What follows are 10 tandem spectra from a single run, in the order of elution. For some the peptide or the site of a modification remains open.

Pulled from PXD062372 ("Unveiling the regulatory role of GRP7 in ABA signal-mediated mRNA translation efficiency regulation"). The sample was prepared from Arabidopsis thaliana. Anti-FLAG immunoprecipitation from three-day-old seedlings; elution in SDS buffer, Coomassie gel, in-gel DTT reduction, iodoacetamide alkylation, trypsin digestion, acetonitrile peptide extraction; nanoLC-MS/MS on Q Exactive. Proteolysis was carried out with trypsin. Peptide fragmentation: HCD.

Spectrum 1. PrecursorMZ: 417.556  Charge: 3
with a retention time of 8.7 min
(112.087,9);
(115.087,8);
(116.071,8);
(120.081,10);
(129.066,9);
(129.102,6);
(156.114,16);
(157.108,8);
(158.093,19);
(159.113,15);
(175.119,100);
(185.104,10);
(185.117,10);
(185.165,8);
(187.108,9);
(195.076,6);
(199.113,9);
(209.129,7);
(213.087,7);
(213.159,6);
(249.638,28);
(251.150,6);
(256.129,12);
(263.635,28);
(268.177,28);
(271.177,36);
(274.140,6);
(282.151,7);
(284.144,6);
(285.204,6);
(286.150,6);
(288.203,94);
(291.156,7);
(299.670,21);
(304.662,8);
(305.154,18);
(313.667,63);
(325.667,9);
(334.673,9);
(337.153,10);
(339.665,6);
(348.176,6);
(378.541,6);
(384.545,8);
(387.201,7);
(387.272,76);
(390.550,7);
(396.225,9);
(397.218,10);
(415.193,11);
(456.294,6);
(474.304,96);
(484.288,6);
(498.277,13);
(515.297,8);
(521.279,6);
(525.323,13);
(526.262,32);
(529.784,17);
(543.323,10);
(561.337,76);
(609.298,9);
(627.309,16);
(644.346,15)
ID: KREEM(+15.99)SSVLR - very high
Intensity explained: 64%; Bonds covered: 6 of 9
Annotation: 175.119 y1, 474.304 y4, 288.203 y2, 561.337 y5, 387.272 y3, 271.177 y2-NH3, 526.262 b4-NH3, 263.635 b4-NH3^2, 268.177 b2-NH3, 158.093 y1-NH3, 159.113 internal-SV-CO, 256.129 internal-SSV-H2O, 415.193 internal-REE, 397.218 b3-NH3, 337.153 b5-NH3^2, 543.323 y5-H2O, 112.087 imm(R-NH3), 199.113 b3-NH3^2, 396.225 parent-CH4SO^3, 187.108 internal-SV, 185.165 internal-VL-CO, 157.108 y1-H2O, 213.159 internal-VL, 456.294 y4-H2O, 285.204 b2, 286.150 internal-RE, 274.140 internal-SSV

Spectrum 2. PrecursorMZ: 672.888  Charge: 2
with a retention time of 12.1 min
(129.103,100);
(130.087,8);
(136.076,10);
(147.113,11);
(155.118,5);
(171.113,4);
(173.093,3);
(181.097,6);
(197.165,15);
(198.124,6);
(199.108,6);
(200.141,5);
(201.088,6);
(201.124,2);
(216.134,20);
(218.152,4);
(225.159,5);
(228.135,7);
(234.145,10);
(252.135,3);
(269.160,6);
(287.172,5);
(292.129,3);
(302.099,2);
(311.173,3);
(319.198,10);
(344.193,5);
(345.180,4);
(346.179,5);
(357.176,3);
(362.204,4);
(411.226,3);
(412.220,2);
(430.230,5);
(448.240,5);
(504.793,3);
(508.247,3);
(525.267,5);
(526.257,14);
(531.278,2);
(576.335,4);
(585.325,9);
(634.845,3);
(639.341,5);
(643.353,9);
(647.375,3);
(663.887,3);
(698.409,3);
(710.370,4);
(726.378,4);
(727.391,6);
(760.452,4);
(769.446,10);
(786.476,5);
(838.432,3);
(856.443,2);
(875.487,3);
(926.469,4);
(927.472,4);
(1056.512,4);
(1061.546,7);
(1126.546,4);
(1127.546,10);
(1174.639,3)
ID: KEIVEIGKEATK - high
Intensity explained: 36%; Bonds covered: 5 of 11
Annotation: 129.103 y1-H2O, 147.113 y1, 769.446 b7, 319.198 y3, 130.087 y1-NH3, 430.230 y4-H2O, 448.240 y4, 576.335 y5, 663.887 parent-H2O^2, 504.793 b9-H2O^2, 875.487 y8

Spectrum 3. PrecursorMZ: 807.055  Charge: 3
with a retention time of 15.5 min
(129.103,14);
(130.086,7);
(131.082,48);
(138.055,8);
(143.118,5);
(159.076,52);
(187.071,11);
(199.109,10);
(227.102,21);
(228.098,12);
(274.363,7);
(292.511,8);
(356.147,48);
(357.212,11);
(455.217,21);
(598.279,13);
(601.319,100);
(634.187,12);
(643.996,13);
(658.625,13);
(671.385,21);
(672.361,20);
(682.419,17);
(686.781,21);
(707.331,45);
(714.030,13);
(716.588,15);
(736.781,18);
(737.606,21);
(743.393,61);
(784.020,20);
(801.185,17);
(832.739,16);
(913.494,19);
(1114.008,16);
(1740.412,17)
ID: SASSTKKDGEEGEEAAVAAPEEVK - low
Annotation: 601.319 y5, 743.393 y7, 159.076 b2, 356.147 internal-PEE, 131.082 a2, 455.217 internal-PEEV, 227.102 internal-PE, 672.361 y6, 913.494 y9, 129.103 y1-H2O, 228.098 b3-H2O, 187.071 internal-GE, 357.212 y3-H2O, 199.109 internal-PE-CO, 130.086 y1-NH3

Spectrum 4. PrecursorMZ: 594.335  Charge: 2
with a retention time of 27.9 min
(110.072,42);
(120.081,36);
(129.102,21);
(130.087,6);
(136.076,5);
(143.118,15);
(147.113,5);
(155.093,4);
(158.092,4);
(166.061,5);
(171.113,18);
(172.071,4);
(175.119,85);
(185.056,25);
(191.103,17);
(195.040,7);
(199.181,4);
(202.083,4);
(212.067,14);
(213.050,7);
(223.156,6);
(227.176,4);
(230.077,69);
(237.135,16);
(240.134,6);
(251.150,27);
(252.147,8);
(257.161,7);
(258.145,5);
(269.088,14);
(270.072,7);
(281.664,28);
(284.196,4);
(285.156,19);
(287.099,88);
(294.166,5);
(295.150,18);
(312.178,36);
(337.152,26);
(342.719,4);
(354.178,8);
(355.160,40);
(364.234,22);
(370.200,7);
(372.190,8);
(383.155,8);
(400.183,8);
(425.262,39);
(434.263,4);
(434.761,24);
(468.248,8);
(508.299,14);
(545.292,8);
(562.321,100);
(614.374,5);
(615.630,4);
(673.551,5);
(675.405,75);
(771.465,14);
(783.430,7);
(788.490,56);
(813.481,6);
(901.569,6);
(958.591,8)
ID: DNGLLLHIHR - very high
Intensity explained: 70%; Bonds covered: 8 of 9; Species: Arabidopsis thaliana
Annotation: 562.321 y4, 287.099 b3, 175.119 y1, 675.405 y5, 230.077 b2, 788.490 y6, 110.072 imm(H), 425.262 y3, 312.178 y2, 251.150 internal-LH, 364.234 internal-LLH, 285.156 internal-NGL, 171.113 internal-GL, 295.150 y2-NH3, 143.118 internal-GL-CO, 212.067 b2-H2O, 771.465 y6-NH3, 269.088 b3-H2O, 372.190 a4, 383.155 b4-NH3, 958.591 y8, 400.183 b4, 545.292 y4-NH3, 213.050 b2-NH3, 270.072 b3-NH3, 223.156 internal-LH-CO, 901.569 y7, 294.166 y2-H2O, 158.092 y1-NH3, 199.181 internal-LL-CO, 172.071 internal-NG, 284.196 internal-GLL, 202.083 a2, 227.176 internal-LL

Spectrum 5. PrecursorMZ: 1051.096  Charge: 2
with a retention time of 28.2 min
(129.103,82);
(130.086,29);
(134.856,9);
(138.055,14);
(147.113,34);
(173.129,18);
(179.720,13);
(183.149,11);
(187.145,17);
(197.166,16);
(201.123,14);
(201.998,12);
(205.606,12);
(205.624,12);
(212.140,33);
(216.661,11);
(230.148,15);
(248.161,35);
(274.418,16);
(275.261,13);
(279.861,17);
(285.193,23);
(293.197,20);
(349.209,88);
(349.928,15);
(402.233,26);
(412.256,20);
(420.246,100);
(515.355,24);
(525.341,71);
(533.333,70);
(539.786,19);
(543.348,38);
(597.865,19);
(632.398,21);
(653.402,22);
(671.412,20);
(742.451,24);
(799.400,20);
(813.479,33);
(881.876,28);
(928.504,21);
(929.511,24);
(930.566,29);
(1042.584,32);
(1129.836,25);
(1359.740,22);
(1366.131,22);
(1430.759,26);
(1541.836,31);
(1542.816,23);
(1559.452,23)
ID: KTVTIQAADKDQAVVLATTK - very high
Intensity explained: 71%; Bonds covered: 13 of 19; Species: Arabidopsis thaliana
Annotation: 420.246 y4, 349.209 y3, 129.103 y1-H2O, 525.341 b5-H2O, 533.333 y5, 543.348 b5, 248.161 y2, 147.113 y1, 212.140 b2-H2O, 813.479 b8, 1042.584 parent-NH3^2, 1541.836 y15-NH3, 930.566 y9, 130.086 y1-NH3, 402.233 y4-H2O, 1430.759 y14, 929.511 b9 iso1, 515.355 a5, 742.451 b7, 653.402 b6-H2O, 1359.740 y13, 632.398 y6, 928.504 b9, 412.256 b4-H2O, 671.412 b6, 173.129 internal-TV-CO, 230.148 b2, 201.123 internal-TV

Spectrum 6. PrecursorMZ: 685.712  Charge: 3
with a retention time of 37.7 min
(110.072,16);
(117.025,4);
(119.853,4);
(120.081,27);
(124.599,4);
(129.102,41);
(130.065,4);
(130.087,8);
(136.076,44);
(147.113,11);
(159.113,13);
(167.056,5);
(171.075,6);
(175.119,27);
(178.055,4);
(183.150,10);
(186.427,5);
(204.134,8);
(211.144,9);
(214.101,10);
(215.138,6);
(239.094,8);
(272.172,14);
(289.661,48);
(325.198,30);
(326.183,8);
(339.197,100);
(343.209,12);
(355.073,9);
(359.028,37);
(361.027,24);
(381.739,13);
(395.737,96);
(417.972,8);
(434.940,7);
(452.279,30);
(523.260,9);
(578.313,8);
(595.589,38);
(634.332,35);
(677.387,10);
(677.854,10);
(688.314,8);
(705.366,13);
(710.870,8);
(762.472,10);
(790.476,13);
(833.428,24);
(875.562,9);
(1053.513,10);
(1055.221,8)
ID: RLNHGVLLVGYGAAGYAPAR - very high
Intensity explained: 58%; Bonds covered: 10 of 19
Annotation: 339.197 b6^2, 395.737 b7^2, 289.661 b5^2, 136.076 imm(Y), 634.332 y6, 452.279 b8^2, 325.198 y3-H2O, 175.119 y1, 833.428 y9, 110.072 imm(H), 790.476 b7, 705.366 y7, 343.209 y3, 677.387 b6, 1053.513 y11, 762.472 a7, 578.313 b5, 326.183 y3-NH3

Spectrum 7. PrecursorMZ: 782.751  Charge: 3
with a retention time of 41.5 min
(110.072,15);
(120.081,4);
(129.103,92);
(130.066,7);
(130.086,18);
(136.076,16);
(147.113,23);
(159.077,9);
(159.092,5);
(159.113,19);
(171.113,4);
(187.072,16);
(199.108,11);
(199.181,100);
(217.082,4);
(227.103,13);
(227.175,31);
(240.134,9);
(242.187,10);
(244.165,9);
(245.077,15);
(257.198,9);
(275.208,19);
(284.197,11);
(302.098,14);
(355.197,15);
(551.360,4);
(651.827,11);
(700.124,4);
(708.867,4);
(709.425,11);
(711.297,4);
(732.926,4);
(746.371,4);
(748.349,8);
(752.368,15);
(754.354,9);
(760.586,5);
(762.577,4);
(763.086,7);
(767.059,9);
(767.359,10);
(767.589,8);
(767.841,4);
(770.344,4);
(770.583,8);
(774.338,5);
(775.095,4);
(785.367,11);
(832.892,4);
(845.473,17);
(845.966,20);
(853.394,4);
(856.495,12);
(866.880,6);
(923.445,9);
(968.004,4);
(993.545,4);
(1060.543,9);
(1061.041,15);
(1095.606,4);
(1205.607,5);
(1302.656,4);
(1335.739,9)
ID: LLGEDEPEKLQTHFSAYIKK - very high
Intensity explained: 59%; Bonds covered: 11 of 19
Annotation: 199.181 a2, 129.103 y1-H2O, 227.175 b2, 147.113 y1, 275.208 y2, 130.086 y1-NH3, 845.473 y14^2, 136.076 imm(Y), 1061.041 y18^2 iso1, 355.197 internal-PEK, 110.072 imm(H), 302.098 internal-GED, 856.495 y7, 709.425 y6, 284.197 b3, 257.198 y2-H2O, 1335.739 y11, 1060.543 y18^2, 754.354 b7, 120.081 imm(F), 993.545 y8, 551.360 y4

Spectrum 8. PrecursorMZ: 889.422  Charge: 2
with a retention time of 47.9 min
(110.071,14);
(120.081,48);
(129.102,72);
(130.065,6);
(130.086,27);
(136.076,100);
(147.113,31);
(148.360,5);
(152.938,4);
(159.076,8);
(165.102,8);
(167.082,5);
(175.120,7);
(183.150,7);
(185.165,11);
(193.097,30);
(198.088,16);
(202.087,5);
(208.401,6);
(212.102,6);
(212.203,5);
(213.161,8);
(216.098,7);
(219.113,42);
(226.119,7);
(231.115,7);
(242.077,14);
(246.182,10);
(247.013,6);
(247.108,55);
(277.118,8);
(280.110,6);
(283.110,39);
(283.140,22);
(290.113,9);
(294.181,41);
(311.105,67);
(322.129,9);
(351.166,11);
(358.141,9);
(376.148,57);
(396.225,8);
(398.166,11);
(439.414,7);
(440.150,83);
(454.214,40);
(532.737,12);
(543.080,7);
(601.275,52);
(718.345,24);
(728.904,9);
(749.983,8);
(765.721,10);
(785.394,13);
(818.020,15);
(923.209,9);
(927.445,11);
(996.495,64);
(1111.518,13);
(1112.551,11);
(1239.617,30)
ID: M(+15.99)YEVKDPNAIFC(+57.02)FK - high
Intensity explained: 69%; Bonds covered: 11 of 13
Annotation: 136.076 imm(Y), 440.150 b3, 129.102 y1-H2O, 311.105 b2, 996.495 y8, 376.148 b3-CH4SO, 247.108 b2-CH4SO, 601.275 y4, 120.081 imm(F), 294.181 y2, 454.214 y3, 283.110 a2, 147.113 y1, 1239.617 y10, 130.086 y1-NH3, 283.140 internal-PNA, 785.394 y6, 1111.518 y9, 532.737 b9^2, 398.166 internal-DPNA, 396.225 internal-PNAI, 212.102 internal-PN

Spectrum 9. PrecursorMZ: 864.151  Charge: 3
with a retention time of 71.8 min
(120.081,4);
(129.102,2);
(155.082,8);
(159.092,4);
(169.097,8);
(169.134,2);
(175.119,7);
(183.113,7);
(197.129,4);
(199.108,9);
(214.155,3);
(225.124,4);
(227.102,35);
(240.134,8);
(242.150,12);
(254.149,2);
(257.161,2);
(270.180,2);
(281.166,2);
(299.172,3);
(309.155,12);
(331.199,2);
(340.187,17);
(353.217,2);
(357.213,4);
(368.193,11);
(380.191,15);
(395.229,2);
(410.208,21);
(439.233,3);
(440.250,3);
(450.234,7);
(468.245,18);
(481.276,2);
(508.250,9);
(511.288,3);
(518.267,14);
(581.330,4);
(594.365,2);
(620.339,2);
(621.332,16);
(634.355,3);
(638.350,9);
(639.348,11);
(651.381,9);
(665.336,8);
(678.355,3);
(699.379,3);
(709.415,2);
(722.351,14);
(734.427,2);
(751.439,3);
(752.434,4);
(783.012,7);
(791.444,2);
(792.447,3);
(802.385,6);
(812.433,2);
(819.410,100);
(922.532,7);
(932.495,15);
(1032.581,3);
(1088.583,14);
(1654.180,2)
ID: ISAPAAQLGLPELQLGVIPGFGGTQR - high
Intensity explained: 77%; Bonds covered: 12 of 25
Annotation: 819.410 y8, 227.102 internal-PE, 410.208 y8^2, 468.245 internal-PELQ, 340.187 internal-LPE, 621.332 b7-H2O, 932.495 y9, 1088.583 y11, 722.351 y7, 518.267 y5, 242.150 internal-QL, 639.348 b7, 368.193 internal-PAAQ, 638.350 internal-PELQLG, 199.108 internal-PE-CO, 665.336 y6, 240.134 internal-APA, 169.097 internal-AP, 155.082 internal-PG, 922.532 b10, 175.119 y1, 183.113 b2-H2O, 802.385 y8-NH3, 120.081 imm(F), 752.434 b8, 581.330 internal-PELQL, 511.288 b6, 299.172 internal-QLG, 214.155 internal-QL-CO, 440.250 b5, 270.180 internal-LGV, 791.444 b9-H2O, 481.276 internal-PAAQL, 254.149 b3-H2O

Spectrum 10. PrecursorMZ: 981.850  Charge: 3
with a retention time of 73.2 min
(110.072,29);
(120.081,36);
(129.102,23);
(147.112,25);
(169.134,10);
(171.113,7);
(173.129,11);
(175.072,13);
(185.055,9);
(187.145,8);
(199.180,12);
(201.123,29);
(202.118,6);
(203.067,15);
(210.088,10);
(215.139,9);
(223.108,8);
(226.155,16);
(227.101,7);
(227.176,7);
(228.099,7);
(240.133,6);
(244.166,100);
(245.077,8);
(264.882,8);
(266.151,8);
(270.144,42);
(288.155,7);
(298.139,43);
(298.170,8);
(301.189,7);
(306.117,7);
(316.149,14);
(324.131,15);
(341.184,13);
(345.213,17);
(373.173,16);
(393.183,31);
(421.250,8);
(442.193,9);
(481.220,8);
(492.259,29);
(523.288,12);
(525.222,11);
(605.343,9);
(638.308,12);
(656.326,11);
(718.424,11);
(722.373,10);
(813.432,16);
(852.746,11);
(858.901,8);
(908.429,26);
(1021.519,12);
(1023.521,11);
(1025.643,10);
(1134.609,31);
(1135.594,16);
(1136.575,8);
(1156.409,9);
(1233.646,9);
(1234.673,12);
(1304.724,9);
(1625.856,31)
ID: DSIGSTLLLSSLMPSHAVIIADETFTPK - high
Intensity explained: 67%; Bonds covered: 13 of 27
Annotation: 244.166 y2, 298.139 b3-H2O, 120.081 imm(F), 1134.609 y10, 1625.856 y15, 492.259 internal-PSHAV, 110.072 imm(H), 201.123 internal-SI, 908.429 y8, 147.112 y1, 129.102 y1-H2O, 345.213 y3, 373.173 b4, 1135.594 y21^2, 226.155 y2-H2O, 813.432 y15^2, 203.067 b2, 316.149 b3, 175.072 a2, 199.180 internal-LL-CO, 1021.519 y9, 173.129 internal-SI-CO, 656.326 b7-H2O, 722.373 y6, 1233.646 y23-H2O^2, 605.343 internal-PSHAVI, 215.139 internal-TL, 442.193 b5-H2O, 1304.724 y12, 185.055 b2-H2O, 187.145 internal-TL-CO, 245.077 internal-DE, 171.113 internal-IG, 227.176 internal-LL, 288.155 a3